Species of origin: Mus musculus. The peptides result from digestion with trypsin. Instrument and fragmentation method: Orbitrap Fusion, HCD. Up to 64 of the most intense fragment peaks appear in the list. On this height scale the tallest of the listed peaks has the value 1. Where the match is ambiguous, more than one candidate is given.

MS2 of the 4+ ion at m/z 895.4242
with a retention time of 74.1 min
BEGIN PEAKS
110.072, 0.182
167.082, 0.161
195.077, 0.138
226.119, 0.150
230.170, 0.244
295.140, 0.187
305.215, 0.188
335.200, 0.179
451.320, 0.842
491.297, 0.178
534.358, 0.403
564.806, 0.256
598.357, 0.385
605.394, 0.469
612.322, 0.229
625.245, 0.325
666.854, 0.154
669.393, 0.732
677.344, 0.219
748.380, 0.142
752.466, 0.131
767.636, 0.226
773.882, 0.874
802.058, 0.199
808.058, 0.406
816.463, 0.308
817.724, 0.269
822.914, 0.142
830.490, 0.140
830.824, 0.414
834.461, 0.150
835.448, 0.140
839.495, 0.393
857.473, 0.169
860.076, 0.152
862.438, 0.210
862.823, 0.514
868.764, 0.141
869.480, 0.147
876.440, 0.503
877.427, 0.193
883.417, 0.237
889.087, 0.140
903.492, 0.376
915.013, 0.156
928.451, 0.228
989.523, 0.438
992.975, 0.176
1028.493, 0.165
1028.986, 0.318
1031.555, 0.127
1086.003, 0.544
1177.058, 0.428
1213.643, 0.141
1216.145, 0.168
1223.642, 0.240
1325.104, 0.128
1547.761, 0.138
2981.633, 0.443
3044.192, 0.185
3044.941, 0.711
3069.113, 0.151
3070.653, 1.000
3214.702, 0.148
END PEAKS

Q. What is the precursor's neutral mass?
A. 3577.668 Da, obtained as 4 × (m/z − 1.00728).

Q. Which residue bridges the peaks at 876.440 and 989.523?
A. Gap of 113.083 observed, consistent with residue mass 113.084 for leucine or isoleucine (L/I).

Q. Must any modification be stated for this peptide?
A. Yes, this peptide carries a TMTpro tag on the N-terminus, phosphorylation on S19, oxidation on M25 and a TMTpro tag on K26.

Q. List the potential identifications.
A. [TMTpro]-ENEAQLPHHGEPPDEADLS[Phospho]PQSFAM[Oxidation]K[TMTpro]
Conf.: 99%
Other contenders: none in contention

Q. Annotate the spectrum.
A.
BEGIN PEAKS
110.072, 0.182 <H immonium>
167.082, 0.161 <unassigned>
195.077, 0.138 <unassigned>
226.119, 0.150 <int PQ>
230.170, 0.244 <unassigned>
295.140, 0.187 <unassigned>
305.215, 0.188 <whole tag>
335.200, 0.179 <y3(2+)>
451.320, 0.842 <y1>
491.297, 0.178 <unassigned>
534.358, 0.403 <y2-CH4SO>
564.806, 0.256 <y7(2+)>
598.357, 0.385 <y2>
605.394, 0.469 <y3-CH4SO>
612.322, 0.229 <b8(2+)>
625.245, 0.325 <int PPDEAD>
666.854, 0.154 <unassigned>
669.393, 0.732 <y3>
677.344, 0.219 <b3>
748.380, 0.142 <b4>
752.466, 0.131 <y4-CH4SO>
767.636, 0.226 <unassigned>
773.882, 0.874 <b11(2+)>
802.058, 0.199 <unassigned>
808.058, 0.406 <unassigned>
816.463, 0.308 <y4>
817.724, 0.269 <unassigned>
822.914, 0.142 <unassigned>
830.490, 0.140 <unassigned>
830.824, 0.414 <unassigned>
834.461, 0.150 <unassigned>
835.448, 0.140 <unassigned>
839.495, 0.393 <y5-CH4SO>
857.473, 0.169 <unassigned>
860.076, 0.152 <unassigned>
862.438, 0.210 <unassigned>
862.823, 0.514 <unassigned>
868.764, 0.141 <unassigned>
869.480, 0.147 <unassigned>
876.440, 0.503 <b5>
877.427, 0.193 <unassigned>
883.417, 0.237 <unassigned>
889.087, 0.140 <unassigned>
903.492, 0.376 <y5>
915.013, 0.156 <unassigned>
928.451, 0.228 <b14(2+)>
989.523, 0.438 <b6>
992.975, 0.176 <b15(2+)>
1028.493, 0.165 <b16(2+)>
1028.986, 0.318 <unassigned>
1031.555, 0.127 <y6>
1086.003, 0.544 <b17(2+)>
1177.058, 0.428 <b19-H3PO4(2+)>
1213.643, 0.141 <unassigned>
1216.145, 0.168 <unassigned>
1223.642, 0.240 <b8>
1325.104, 0.128 <unassigned>
1547.761, 0.138 <unassigned>
2981.633, 0.443 <unassigned>
3044.192, 0.185 <unassigned>
3044.941, 0.711 <unassigned>
3069.113, 0.151 <unassigned>
3070.653, 1.000 <unassigned>
3214.702, 0.148 <unassigned>
END PEAKS